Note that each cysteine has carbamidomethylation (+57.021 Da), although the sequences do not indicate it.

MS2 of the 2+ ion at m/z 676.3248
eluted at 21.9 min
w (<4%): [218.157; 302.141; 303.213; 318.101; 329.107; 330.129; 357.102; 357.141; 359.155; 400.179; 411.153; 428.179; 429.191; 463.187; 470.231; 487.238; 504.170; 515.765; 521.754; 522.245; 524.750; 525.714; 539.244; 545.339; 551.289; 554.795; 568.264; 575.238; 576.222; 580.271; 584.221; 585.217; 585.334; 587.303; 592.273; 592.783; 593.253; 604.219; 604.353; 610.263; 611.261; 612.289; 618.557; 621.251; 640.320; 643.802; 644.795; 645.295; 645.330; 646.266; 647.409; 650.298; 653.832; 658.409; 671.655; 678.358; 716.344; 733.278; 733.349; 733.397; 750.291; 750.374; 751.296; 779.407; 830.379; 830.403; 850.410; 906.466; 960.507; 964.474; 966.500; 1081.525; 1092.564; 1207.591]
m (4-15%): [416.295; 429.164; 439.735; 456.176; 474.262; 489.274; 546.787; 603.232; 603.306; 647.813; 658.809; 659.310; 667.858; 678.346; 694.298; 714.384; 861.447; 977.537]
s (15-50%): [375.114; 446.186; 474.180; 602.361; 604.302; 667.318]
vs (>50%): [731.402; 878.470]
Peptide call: GSDDVFEGEIRK
Estimated probability: 0.99
Modifications: none; Calculated monoisotopic mass: 1350.6416 Da; Precursor error: -4.8 ppm; Backbone bonds with an ion: 10 of 11; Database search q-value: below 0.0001; Protein match: GTPase Der (der, A0A444W144); Residues whose order the peaks leave open: R11-K12
Peak annotations: [(878.47, "y7"), (731.40, "y6"), (602.36, "y5"), (375.11, "b4"), (446.19, "a5"), (474.18, "b5"), (604.30, "y10²⁺"), (667.32, "precursor-H2O²⁺"), (489.27, "y8²⁺"), (456.18, "b5-H2O"), (977.54, "y8"), (647.81, "y11²⁺"), (546.79, "y9²⁺"), (861.45, "y7-NH3"), (416.30, "y3"), (439.74, "y7²⁺"), (603.23, "b6-H2O"), (714.38, "y6-NH3"), (545.34, "y4"), (621.25, "b6"), (330.13, "int DDV"), (1207.59, "y10"), (593.25, "a6"), (960.51, "y8-NH3"), (585.33, "y5-NH3"), (750.29, "b7"), (1092.56, "y9"), (303.21, "y2"), (357.10, "b4-H2O")]

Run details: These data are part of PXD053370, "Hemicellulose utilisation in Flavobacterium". The analysed material came from Flavobacterium sp. F52. Conditions of this sample: material: whole cells; medium: minimal A medium with glucose. Protein cleavage by trypsin. Tandem mass spectra were obtained on Orbitrap Fusion.